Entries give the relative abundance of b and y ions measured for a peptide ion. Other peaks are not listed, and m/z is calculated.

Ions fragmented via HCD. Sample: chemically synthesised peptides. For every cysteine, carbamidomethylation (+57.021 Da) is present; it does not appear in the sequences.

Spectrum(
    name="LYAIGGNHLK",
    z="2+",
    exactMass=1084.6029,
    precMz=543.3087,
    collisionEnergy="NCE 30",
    peak_list=[(625.342,100,"y6"),(738.426,21,"y7"),(369.716,19,"y7^2"),(568.320,10,"y5"),(147.113,9,"y1"),(511.299,6,"y4"),(260.197,4,"y2"),(939.505,4,"b9"),(405.235,2,"y8^2"),(313.174,2,"y6^2"),(397.256,1,"y3")]
)

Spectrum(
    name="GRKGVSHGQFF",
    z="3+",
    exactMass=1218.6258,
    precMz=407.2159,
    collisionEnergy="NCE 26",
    peak_list=[(454.246,100,"b9^2"),(527.781,73,"b10^2"),(166.086,48,"y1"),(390.217,9,"b8^2"),(313.155,9,"y2"),(361.706,7,"b7^2"),(779.427,2,"b8"),(722.406,2,"b7"),(214.130,1,"b2"),(585.347,1,"b6"),(907.486,1,"b9"),(503.759,1,"y9^2"),(342.225,1,"b3"),(498.315,1,"b5"),(249.661,1,"b5^2")]
)

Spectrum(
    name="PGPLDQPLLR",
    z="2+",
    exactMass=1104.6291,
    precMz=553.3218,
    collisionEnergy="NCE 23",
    peak_list=[(476.285,100,"y8^2"),(480.245,47,"b5"),(626.398,41,"y5"),(504.795,30,"y9^2"),(498.340,18,"y4"),(741.425,16,"y6"),(365.218,11,"b4"),(155.081,10,"b2"),(1008.584,9,"y9"),(175.119,8,"y1"),(951.562,6,"y8"),(608.304,6,"b6"),(252.134,3,"b3"),(854.509,3,"y7"),(931.525,2,"b9"),(288.203,2,"y2")]
)

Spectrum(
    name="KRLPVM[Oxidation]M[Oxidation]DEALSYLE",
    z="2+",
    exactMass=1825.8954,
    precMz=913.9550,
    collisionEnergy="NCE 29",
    peak_list=[(783.886,100,"b13^2"),(840.428,74,"b14^2"),(702.355,72,"b12^2"),(261.145,71,"y2"),(148.060,51,"y1"),(602.297,49,"b10^2"),(658.839,45,"b11^2"),(424.208,16,"y3"),(566.778,15,"b9^2"),(1316.670,14,"b11"),(594.409,11,"b5"),(398.287,11,"b3"),(695.361,11,"y6"),(1132.549,10,"b9"),(511.240,10,"y4"),(285.203,10,"b2"),(741.444,9,"b6"),(1203.586,8,"b10"),(1003.506,8,"b8"),(502.257,8,"b8^2"),(1403.702,7,"b12")]
)

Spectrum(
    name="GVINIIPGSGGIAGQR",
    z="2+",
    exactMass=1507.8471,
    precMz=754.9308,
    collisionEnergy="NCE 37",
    peak_list=[(899.469,100,"y10"),(1012.553,21,"y11"),(384.224,20,"b4"),(497.308,12,"b5"),(270.181,11,"b3"),(802.417,5,"y9"),(175.119,5,"y1"),(157.097,4,"b2"),(450.238,4,"y10^2"),(1125.637,4,"y12"),(1239.680,4,"y13"),(658.363,3,"y7"),(431.236,3,"y4"),(360.199,2,"y3"),(745.395,2,"y8"),(601.342,1,"y6"),(610.392,1,"b6"),(303.178,1,"y2"),(544.320,1,"y5"),(506.780,1,"y11^2"),(1352.765,1,"y14")]
)

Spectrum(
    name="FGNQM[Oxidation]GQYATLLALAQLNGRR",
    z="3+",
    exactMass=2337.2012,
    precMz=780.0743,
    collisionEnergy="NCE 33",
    peak_list=[(872.995,100,"y16^2"),(780.454,70,"y14^2"),(946.512,32,"y17^2"),(698.923,24,"y13^2"),(175.119,21,"y1"),(844.484,12,"y15^2"),(319.140,12,"b3"),(663.404,10,"y12^2"),(447.199,8,"b4"),(205.097,7,"b2"),(1010.541,6,"y18^2"),(612.880,4,"y11^2"),(1067.563,4,"y19^2")]
)

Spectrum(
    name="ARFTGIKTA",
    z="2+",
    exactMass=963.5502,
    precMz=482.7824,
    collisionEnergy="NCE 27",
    peak_list=[(646.367,100,"b6"),(438.259,98,"b8^2"),(774.462,86,"b7"),(191.103,53,"y2"),(319.198,16,"y3"),(447.264,15,"y8^2"),(533.283,10,"b5"),(387.735,5,"b7^2"),(476.262,3,"b4"),(228.146,2,"b2"),(737.419,2,"y7"),(375.214,1,"b3"),(590.351,1,"y6"),(432.282,1,"y4"),(893.520,1,"y8"),(323.687,1,"b6^2")]
)

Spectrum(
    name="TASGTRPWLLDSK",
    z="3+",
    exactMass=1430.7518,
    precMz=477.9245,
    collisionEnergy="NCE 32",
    peak_list=[(630.341,100,"y11^2"),(234.145,73,"y2"),(173.092,34,"b2"),(147.113,28,"y1"),(665.859,26,"y12^2"),(586.825,16,"y10^2"),(349.172,14,"y3"),(462.256,7,"y4"),(858.472,6,"y7"),(575.340,5,"y5"),(558.314,4,"y9^2"),(857.426,3,"b8"),(260.124,2,"b3"),(761.419,2,"y6")]
)

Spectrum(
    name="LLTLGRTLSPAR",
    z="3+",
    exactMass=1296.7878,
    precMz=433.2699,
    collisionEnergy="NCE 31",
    peak_list=[(536.317,100,"y10^2"),(592.859,28,"y11^2"),(485.793,14,"y9^2"),(429.251,10,"y8^2"),(175.119,9,"y1"),(227.175,6,"b2"),(644.373,4,"y6"),(430.241,4,"y4"),(343.209,3,"y3"),(543.325,2,"y5"),(328.223,1,"b3"),(172.108,1,"y3^2"),(400.741,1,"y7^2"),(755.477,1,"b7"),(272.166,1,"y5^2"),(246.156,1,"y2")]
)